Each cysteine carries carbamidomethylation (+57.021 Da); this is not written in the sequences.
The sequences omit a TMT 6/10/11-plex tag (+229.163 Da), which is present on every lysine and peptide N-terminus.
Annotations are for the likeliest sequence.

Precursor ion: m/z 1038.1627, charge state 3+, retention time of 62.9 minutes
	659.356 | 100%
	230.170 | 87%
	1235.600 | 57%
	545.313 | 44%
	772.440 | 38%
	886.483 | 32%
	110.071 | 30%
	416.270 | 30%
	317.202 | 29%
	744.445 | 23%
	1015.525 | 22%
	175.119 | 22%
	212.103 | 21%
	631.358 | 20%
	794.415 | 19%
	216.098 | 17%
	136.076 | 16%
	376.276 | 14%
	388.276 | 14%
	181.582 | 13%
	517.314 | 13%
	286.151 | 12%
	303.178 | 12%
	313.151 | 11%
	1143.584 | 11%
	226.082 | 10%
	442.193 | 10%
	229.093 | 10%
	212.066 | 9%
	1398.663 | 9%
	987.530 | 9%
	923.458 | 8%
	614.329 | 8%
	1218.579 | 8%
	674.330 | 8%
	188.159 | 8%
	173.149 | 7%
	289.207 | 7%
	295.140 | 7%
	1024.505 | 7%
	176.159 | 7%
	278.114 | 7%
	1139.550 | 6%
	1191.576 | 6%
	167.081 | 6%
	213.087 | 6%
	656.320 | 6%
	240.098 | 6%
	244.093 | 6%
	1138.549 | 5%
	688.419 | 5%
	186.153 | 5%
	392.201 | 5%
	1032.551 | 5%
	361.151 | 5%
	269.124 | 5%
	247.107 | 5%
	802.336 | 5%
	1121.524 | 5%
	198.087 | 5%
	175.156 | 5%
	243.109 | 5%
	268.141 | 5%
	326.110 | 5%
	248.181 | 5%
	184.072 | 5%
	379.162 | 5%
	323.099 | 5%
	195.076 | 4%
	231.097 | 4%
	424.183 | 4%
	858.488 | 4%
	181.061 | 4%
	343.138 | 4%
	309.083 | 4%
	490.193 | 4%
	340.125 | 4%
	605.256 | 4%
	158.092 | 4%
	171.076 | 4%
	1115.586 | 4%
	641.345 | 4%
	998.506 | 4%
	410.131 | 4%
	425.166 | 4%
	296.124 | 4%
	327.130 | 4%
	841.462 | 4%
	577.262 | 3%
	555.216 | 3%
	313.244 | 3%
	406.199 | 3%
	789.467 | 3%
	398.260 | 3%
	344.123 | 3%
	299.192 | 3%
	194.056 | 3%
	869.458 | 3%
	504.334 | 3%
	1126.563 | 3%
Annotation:
659.36,b4
230.17,intact tag
1235.60,y10
545.31,b3
772.44,b5
886.48,b6
416.27,b2
317.20,b1
744.45,a5
1015.53,b7
175.12,y1
212.10,PN internal
631.36,y5
794.42,y6
216.10,TN internal
136.08,imm(Y)
388.28,a2
517.31,y4
286.15,y2-NH3
303.18,y2
313.15,PNT internal
1143.58,b8
226.08,EN-H2O internal
442.19,PNTE internal
229.09,NN internal
1398.66,y11
987.53,a7
923.46,y7
614.33,y5-NH3
1218.58,y10-NH3
289.21,a1
295.14,PNT-H2O internal
1024.51,y8
278.11,YN internal
1139.55,y9 isotope
213.09,TE-H2O internal
244.09,EN internal
1138.55,y9
361.15,YNT-H2O internal
1121.52,y9-NH3
198.09,TN-H2O internal
243.11,NQ internal
379.16,YNT internal
231.10,TE internal
858.49,a6
343.14,NNN internal
605.26,PNTEY internal
158.09,y1-NH3
1115.59,a8
641.35,b4-H2O
998.51,b7-NH3
398.26,b2-H2O
869.46,b6-NH3
1126.56,b8-NH3
Best hit: SVENINEQTNNNQYPNTEYNTIQR
Reliability: 0.99
Other possibilities: none
Modified residues: only the fixed ones | Elemental formula: C127[13C]4H203N38[15N]O49 | Monoisotopic mass: 3111.4696 Da | Explained intensity: 76% | Cleavages seen: 18 of 23 | Protein: Merozoite surface protein MSA180 (PF3D7_1014100, Q8IJQ4) | Observed mass: 3111.466 Da | Termini: one end was not made by the enzyme

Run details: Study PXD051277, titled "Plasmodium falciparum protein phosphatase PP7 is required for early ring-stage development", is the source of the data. The analysed material came from Plasmodium falciparum 3D7. Sample conditions: strain: 3D7 DiCre PP7-HA:loxP; material: schizonts (saponin-lysed parasite pellet); medium: RPMI 1640 with Albumax II in human erythrocytes; extract: SMOAC phosphopeptide enrichment, basic reversed-phase fractionation; tmt channels: vehicle (DMSO) vs rapamycin-induced PP7 disruption, 5 each; fraction: fraction 4. Digested with trypsin. Instrument used: Orbitrap Eclipse. Fragmentation used: HCD.